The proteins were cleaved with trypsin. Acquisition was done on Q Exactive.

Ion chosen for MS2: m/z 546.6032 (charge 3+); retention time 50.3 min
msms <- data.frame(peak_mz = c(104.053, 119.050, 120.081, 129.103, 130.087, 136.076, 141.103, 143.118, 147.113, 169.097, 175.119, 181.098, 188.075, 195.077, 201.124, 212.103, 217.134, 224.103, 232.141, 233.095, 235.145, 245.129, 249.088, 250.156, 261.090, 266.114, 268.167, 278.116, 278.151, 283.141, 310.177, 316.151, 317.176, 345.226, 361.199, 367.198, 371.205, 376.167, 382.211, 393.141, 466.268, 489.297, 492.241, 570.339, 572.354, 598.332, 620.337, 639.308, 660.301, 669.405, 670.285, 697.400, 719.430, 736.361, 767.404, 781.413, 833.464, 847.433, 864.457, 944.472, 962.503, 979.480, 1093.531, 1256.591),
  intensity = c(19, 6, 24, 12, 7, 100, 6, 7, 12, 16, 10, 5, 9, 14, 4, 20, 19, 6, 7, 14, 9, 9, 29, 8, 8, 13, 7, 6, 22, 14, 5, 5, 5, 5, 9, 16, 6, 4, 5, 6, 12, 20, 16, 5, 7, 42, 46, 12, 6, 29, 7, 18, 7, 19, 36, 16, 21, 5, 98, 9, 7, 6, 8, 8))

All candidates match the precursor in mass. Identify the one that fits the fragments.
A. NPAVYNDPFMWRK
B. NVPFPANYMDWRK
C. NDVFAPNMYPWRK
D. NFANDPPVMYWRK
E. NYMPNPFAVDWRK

Select A (NPAVYNDPFMWRK).

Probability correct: 0.99
Matched peaks: 147.113 is y1, 489.297 is y3, 620.337 is y4, 767.404 is y5, 864.457 is y6, 979.480 is y7, 1093.531 is y8, 1256.591 is y9, 212.103 is b2, 283.141 is b3, 382.211 is b4, 129.103 is y1-H2O, 130.087 is y1-NH3, 847.433 is y6-NH3, 195.077 is b2-NH3, 266.114 is b3-NH3, 141.103 is internal-PA-CO, 169.097 is internal-PA, 217.134 is internal-PF-CO, 245.129 is internal-PF, 268.167 is internal-PAV, 278.116 is internal-YN, 376.167 is internal-PFM, 393.141 is internal-YND, 660.301 is internal-PAVYND, 104.053 is M immonium, 120.081 is F immonium, 136.076 is Y immonium
Probably co-isolated: MENFNLIGR, charge 2, m/z 547.28; its peaks: 175.119 is y1, 232.141 is y2, 261.090 is b2, 345.226 is y3, 572.354 is y5, 833.464 is y7, 962.503 is y8